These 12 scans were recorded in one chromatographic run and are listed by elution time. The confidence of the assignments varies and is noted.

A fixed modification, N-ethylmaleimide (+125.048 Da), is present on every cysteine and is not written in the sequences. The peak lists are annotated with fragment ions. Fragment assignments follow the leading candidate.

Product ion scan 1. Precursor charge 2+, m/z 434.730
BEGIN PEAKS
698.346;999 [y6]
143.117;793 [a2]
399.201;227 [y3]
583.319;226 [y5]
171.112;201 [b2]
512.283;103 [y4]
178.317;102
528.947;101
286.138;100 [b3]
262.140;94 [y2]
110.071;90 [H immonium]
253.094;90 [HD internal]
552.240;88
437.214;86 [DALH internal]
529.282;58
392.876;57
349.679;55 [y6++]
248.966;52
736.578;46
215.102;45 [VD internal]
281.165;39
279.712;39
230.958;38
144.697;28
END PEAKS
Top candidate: AVDALHDK (90%)
Formula: C37H61N11O13
Calculated mass: 867.4450 Da

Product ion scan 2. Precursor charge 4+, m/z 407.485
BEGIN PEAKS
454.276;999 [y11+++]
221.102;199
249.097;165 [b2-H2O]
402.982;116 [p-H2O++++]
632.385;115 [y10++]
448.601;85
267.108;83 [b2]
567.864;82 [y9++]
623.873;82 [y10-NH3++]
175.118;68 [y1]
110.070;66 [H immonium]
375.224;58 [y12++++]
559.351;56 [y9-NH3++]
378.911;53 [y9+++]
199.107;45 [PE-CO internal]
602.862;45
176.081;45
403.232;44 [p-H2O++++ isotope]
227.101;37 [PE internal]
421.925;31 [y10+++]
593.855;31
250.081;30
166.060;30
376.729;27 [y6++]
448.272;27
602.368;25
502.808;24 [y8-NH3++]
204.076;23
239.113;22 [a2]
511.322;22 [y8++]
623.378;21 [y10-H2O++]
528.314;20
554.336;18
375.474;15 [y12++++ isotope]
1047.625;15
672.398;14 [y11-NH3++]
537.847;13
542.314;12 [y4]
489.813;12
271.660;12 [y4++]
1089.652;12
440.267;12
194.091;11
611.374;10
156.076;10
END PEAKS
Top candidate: EHPELLRPLPNRR (95%)
Formula: C71H119N25O19
Calculated mass: 1625.9114 Da

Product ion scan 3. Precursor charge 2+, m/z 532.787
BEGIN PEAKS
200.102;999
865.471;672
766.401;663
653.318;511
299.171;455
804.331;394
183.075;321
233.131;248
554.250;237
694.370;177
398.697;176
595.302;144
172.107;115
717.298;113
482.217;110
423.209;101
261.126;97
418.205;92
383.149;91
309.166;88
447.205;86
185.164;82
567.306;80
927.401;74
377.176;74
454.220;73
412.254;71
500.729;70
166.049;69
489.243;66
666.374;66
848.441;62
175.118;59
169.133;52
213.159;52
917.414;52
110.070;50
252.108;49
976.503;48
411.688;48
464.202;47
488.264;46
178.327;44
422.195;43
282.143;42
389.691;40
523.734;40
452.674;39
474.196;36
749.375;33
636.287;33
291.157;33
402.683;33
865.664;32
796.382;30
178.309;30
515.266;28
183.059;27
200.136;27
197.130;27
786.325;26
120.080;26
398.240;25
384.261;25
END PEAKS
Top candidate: no peptide assigned

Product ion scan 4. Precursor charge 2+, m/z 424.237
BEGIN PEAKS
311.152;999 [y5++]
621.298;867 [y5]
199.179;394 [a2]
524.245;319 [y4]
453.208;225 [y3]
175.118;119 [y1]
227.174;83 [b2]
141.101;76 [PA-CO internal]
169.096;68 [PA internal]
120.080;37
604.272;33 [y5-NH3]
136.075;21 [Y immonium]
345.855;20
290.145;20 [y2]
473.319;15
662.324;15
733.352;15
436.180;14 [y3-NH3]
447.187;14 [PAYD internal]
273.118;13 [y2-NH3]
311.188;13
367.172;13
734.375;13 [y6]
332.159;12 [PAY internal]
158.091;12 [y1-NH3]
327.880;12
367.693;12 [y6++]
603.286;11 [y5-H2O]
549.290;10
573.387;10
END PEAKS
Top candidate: LLPAYDR (98%)
Formula: C39H62N10O11
Calculated mass: 846.4600 Da

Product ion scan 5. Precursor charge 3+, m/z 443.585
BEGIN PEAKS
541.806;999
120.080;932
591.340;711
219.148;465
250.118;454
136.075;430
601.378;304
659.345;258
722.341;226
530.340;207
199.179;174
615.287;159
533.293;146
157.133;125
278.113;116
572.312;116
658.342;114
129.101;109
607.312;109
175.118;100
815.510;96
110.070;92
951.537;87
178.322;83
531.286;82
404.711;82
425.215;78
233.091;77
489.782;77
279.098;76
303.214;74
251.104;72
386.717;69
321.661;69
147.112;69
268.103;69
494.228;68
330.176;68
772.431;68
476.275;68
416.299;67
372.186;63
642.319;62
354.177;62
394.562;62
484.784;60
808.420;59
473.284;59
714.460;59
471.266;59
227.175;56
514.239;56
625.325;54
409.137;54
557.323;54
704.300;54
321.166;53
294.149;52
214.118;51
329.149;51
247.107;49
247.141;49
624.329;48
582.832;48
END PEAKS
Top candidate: none found

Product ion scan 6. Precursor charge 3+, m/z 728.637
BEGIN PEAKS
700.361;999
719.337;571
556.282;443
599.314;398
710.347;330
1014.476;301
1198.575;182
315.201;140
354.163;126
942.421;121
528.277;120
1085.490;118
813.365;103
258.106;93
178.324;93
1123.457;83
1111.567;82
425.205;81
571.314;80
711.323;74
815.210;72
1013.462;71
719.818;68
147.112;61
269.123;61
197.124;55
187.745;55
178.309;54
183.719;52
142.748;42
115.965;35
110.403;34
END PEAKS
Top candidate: not identified

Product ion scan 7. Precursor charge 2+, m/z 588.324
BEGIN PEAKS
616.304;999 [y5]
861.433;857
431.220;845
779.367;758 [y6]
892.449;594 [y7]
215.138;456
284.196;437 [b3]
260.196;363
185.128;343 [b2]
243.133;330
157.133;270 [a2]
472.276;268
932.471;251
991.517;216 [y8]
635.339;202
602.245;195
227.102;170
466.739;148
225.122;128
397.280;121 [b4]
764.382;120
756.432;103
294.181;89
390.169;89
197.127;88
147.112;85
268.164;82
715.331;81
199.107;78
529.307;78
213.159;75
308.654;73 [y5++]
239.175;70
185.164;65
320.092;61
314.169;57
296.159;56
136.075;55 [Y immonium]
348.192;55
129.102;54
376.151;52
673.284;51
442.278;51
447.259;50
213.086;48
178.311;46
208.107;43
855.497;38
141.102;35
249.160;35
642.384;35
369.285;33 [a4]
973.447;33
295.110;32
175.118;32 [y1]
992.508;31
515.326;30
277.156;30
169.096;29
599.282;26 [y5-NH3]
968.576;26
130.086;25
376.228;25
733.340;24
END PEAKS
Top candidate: ALVLYPESQR (85%)
Formula: C53H86N14O16
Calculated mass: 1174.6346 Da
Organism: Rhodotorula toruloides

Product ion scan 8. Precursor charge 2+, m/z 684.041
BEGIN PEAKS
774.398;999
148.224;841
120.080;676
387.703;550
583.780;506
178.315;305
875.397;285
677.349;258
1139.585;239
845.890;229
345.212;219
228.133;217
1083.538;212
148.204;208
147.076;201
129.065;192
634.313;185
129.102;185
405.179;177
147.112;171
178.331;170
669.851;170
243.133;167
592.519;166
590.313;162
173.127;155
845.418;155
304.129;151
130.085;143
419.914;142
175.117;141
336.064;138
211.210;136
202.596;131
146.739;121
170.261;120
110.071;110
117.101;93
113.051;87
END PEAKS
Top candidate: none found

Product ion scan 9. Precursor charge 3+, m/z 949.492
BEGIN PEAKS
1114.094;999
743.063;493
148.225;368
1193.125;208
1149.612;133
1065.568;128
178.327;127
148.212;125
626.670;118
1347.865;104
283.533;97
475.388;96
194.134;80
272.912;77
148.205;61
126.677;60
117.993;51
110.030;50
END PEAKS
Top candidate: unknown

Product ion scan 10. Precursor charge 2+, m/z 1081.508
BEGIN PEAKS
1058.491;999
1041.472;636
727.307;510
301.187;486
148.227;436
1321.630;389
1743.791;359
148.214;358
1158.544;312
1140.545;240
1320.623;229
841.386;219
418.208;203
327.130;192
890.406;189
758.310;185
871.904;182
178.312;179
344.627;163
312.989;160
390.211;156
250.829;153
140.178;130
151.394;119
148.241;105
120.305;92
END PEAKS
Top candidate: no confident match

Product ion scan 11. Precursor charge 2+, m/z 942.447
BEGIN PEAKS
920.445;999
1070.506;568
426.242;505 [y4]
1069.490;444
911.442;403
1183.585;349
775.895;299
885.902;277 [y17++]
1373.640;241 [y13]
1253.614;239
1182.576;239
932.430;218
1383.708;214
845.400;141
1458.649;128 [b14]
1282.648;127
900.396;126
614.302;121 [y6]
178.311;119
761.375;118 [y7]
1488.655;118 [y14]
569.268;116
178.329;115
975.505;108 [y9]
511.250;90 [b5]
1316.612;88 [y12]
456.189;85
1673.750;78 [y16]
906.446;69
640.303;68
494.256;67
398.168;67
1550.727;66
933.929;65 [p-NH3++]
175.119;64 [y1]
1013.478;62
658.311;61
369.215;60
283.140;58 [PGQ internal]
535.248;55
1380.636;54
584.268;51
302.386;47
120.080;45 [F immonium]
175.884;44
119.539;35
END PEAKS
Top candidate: LPGQDGPEDTLFGMPPGR (98%)
Formula: C82H126N22O27S
Calculated mass: 1882.8883 Da

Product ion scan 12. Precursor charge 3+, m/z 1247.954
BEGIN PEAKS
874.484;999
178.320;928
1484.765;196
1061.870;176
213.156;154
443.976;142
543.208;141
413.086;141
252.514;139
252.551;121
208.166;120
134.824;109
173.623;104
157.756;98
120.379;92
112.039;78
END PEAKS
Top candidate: none found

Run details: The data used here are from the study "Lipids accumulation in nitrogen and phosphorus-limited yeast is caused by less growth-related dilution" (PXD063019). Species listed for the study: Yarrowia lipolytica and Rhodotorula toruloides. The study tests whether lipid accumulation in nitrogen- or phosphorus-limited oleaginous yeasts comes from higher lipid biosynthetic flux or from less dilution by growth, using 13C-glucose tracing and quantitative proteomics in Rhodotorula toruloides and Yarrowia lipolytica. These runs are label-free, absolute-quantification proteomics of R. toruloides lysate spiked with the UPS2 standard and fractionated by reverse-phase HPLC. Sample details: strain: IFO0880; material: cells; method: label-free data-dependent acquisition, Orbitrap Fusion Lumos. The enzyme used for digestion was trypsin. Fragmentation method: HCD.